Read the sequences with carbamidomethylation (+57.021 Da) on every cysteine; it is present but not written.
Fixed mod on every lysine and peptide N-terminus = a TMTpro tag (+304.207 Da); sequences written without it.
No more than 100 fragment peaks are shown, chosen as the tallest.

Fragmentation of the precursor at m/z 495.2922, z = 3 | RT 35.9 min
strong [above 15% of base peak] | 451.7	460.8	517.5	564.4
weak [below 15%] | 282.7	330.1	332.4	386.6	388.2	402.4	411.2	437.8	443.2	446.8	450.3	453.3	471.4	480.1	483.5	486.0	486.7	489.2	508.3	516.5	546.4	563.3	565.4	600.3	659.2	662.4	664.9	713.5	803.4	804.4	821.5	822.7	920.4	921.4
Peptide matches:
1. QEDGSVLK, 0.90
Theoretical neutral mass: 1482.8539 Da
Explained intensity: 86%
Source protein: Protein-glutamine gamma-glutamyltransferase 2 (Tgm2, P21981)
Order not shown by the fragments: Q1-S5
Fragment ions:
m/z 451.7: b6-18^2 or y1
m/z 517.5: b7^2
m/z 460.8: b6^2
m/z 564.4: y2
m/z 565.4: y2 M+1
m/z 920.4: b6
m/z 282.7: y2^2
m/z 821.5: b5
m/z 803.4: b5-18
m/z 332.4: y3^2
m/z 402.4: b5-18^2
m/z 508.3: b7-18^2
m/z 411.2: b5^2
m/z 921.4: b6 M+1
m/z 804.4: b5-18 M+1

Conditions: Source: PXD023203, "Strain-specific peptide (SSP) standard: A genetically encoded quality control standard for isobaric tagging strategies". Sample organism: Mus musculus. The sample: material: liver; mixed channels: liver from 8 mouse strains (129S1/SvImJ, A/J, C57BL/6J, CAST/EiJ, NOD/ShiLtJ, NZO/HlLtJ, PWK/PhJ, WSB/EiJ). Proteins were cut into peptides with trypsin. MS2 spectra: CID, acquired on Orbitrap Eclipse. Expect fragment mass errors of up to 0.5 m/z.